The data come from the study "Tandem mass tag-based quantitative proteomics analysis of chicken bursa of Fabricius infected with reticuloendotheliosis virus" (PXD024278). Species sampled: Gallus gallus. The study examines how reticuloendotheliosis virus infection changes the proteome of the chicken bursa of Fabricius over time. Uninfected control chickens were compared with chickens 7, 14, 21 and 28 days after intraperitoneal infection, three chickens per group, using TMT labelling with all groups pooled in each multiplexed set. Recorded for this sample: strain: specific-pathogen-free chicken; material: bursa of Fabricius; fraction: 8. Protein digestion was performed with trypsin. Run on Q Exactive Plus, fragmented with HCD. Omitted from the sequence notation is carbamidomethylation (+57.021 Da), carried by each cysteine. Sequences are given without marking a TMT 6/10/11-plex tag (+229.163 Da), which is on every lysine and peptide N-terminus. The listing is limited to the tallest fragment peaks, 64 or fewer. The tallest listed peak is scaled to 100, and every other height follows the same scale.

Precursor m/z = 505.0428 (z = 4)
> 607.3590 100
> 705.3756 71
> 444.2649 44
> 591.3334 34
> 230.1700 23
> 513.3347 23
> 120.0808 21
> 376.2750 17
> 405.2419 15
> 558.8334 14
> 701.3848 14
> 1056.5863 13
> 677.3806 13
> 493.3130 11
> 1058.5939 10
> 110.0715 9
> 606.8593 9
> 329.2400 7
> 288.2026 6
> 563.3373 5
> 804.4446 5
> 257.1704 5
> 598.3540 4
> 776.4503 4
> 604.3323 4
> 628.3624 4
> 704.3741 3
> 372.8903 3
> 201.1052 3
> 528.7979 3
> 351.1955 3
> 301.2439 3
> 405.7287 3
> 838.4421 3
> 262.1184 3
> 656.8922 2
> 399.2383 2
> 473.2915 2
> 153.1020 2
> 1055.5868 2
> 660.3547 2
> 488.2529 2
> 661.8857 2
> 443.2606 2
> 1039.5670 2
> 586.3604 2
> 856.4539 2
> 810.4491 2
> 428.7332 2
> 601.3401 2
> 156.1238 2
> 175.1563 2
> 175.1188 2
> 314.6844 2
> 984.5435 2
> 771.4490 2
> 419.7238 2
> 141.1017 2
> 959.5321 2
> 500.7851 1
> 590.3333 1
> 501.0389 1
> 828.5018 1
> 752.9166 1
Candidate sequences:
* VDFNVPMKDHK (prob. 99%)
PTMs: only the fixed ones
Elemental formula: C83[13C]12H152N19[15N]3O23S
Bonds covered: 10 of 10
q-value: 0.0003
Observed mass: 2016.142 Da
Residues the ladder does not order: none
Annotated peaks:
* 607.3590 = y6++
* 705.3756 = b4
* 444.2649 = b2
* 591.3334 = b3
* 230.1700 = whole tag
* 513.3347 = y2
* 120.0808 = imm(F)
* 376.2750 = y1
* 405.2419 = y6+++
* 558.8334 = y5++
* 701.3848 = internal PMKD
* 677.3806 = a4
* 493.3130 = y4++
* 110.0715 = imm(H)
* 329.2400 = b1
* 563.3373 = a3
* 804.4446 = b5
* 257.1704 = y2++
* 598.3540 = y6-H2O++
* 776.4503 = a5
* 604.3323 = internal MKD
* 628.3624 = y3
* 372.8903 = y5+++
* 301.2439 = a1
* 838.4421 = internal PMKDH
* 262.1184 = internal FN
* 656.8922 = y7++
* 473.2915 = internal KD
* 586.3604 = internal PMK
* 314.6844 = y3++
* 500.7851 = parent-NH3++++
* 501.0389 = parent-NH3++++ M+1
* 752.9166 = b9++